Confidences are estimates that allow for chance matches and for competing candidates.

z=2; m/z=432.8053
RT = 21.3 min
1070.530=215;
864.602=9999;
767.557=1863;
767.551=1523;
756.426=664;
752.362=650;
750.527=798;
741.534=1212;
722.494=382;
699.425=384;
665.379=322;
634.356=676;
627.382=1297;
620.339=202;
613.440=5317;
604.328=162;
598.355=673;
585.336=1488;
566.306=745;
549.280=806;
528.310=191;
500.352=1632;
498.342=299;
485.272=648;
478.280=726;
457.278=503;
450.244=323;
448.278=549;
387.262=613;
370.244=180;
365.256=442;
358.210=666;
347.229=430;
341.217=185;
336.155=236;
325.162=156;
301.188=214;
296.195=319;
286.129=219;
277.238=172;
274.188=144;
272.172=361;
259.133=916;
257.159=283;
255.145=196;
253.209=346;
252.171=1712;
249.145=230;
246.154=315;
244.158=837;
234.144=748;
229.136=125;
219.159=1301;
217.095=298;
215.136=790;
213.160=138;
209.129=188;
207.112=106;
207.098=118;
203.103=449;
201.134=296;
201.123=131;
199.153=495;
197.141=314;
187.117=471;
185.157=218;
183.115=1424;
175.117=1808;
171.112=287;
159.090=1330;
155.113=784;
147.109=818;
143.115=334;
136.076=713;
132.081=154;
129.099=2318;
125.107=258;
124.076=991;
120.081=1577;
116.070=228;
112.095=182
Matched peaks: y1 175.12; y2 274.19; y4 500.35; y5 613.44; y6 741.53; b1 124.08; b2 252.17; b3 365.26; y2-17 257.16; y3-17 370.24; precursor 864.60
Call: [+26.0157]-PKLILVR
Probability correct: 70%

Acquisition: Protein digestion was performed with trypsin.